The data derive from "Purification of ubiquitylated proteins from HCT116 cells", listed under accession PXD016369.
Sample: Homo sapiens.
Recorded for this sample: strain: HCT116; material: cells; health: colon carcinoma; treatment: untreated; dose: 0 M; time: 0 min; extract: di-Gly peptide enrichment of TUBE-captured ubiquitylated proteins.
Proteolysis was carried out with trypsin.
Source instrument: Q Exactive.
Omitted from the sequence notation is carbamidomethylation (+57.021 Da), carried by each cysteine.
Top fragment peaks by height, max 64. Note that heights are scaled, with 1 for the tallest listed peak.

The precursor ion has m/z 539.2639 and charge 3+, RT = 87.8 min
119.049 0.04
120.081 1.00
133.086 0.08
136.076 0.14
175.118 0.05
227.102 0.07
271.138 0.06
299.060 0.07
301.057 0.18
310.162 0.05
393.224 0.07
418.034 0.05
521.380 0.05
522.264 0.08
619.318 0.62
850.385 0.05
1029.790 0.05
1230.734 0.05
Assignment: SK[GG]IEDYFPEFAR
P(correct): 0.90
Formula: C74H106N18O23 | Intensity explained: 77% | Bond coverage: 5 of 11 | Protein's organism: Homo sapiens | Measured neutral mass: 1614.770 Da
Matched peaks: imm. F 120.081, imm. Y 136.076, y1 175.118, internal-PE 227.102, y5^2 310.162, y3 393.224, y4 522.264, y5 619.318, b6 850.385